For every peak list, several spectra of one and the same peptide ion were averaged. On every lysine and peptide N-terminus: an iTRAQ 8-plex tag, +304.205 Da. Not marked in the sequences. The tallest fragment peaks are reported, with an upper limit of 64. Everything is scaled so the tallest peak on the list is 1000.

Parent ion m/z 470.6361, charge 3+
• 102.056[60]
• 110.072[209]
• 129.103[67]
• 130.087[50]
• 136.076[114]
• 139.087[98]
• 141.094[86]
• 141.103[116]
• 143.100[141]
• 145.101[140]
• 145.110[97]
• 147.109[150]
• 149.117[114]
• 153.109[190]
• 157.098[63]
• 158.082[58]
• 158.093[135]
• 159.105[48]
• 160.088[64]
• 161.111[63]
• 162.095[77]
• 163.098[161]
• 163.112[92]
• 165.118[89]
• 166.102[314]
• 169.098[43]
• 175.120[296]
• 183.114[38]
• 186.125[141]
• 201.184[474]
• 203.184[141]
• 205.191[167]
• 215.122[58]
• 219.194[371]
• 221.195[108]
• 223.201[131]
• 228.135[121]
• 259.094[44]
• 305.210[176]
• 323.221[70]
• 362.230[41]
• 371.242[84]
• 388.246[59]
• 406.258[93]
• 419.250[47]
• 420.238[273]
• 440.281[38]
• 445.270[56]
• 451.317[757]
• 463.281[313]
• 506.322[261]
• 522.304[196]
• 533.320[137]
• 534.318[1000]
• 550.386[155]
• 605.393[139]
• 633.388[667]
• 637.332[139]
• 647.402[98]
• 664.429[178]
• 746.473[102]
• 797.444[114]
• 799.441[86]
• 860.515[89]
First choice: TGAVINVK
Confidence in the match: confident, 99%
Not ruled out: nothing close
Modifications: only the fixed ones
Monoisotopic mass: 1408.8863 Da
Protein: 2-dehydro-3-deoxyphosphooctonate aldolase (kdsA, P0A715)
Organism: Escherichia coli
Residues the ladder does not order: none
Ions assigned: 451.317 y1, 550.386 y2, 664.429 y3, 406.258 b1, 463.281 b2, 534.318 b3, 633.388 b4, 746.473 b5, 860.515 b6, 647.402 y3-NH3, 445.270 b2-H2O, 506.322 a3, 605.393 a4, 228.135 internal-GAV, 305.210 intact tag

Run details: Sample source (organism): Escherichia coli. Frag. method: HCD.